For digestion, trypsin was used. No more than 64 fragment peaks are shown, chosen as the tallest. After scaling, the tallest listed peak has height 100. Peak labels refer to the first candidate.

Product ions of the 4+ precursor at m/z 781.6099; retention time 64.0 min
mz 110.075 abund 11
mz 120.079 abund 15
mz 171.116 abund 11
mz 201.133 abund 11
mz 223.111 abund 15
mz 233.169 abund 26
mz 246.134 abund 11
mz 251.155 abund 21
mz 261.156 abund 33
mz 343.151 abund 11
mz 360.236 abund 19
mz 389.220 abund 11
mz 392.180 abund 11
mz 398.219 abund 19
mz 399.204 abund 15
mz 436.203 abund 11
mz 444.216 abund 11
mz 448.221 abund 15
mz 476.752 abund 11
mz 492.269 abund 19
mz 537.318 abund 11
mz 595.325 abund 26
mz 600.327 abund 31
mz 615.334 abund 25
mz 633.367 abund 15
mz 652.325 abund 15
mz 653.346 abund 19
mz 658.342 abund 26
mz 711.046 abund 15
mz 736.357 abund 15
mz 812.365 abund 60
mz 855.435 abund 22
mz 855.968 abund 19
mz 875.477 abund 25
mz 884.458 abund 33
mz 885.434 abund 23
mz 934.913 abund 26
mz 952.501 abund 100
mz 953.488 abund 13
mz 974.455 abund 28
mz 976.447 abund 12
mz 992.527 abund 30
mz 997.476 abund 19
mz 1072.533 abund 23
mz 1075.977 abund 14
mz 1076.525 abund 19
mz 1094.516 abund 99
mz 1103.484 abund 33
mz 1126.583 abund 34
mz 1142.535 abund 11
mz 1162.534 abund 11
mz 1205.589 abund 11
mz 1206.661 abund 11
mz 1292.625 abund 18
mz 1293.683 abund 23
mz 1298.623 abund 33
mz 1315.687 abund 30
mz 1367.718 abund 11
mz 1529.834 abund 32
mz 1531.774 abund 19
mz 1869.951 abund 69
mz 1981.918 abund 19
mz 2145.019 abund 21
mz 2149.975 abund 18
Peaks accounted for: y3 +SWR 448.221, y4 +F 595.325, y7 +ESW 997.476, y8 +P 1094.516, y10 +GF 1298.623, y14++ 934.913, y15 +L 1981.918, y17 +PA 2149.975, y18+++ +G 736.357, b2 +LH 251.155, b3 +F 398.219, b9 974.455, b11 +PA 1142.535, y8-H2O 1076.525, b7-H2O 812.365, imm H 110.075, imm F 120.079
Candidate: LHFVEM[Oxidation]GSGPALC[Carbamidomethyl]LC[Carbamidomethyl]HGFPESWFSWR (prob. 0.90)
PTMs: oxidation on M6, carbamidomethylation on C13 and carbamidomethylation on C15
Monoisotopic mass: 3122.3990 Da
Error: +3.7 ppm
Bonds covered: 11 of 25
Observed mass: 3122.410 Da
Residues the ladder does not order: L1-H2, V4-S8, P10-A11, C13-H16, G17-F18, E20-W22, S24-R26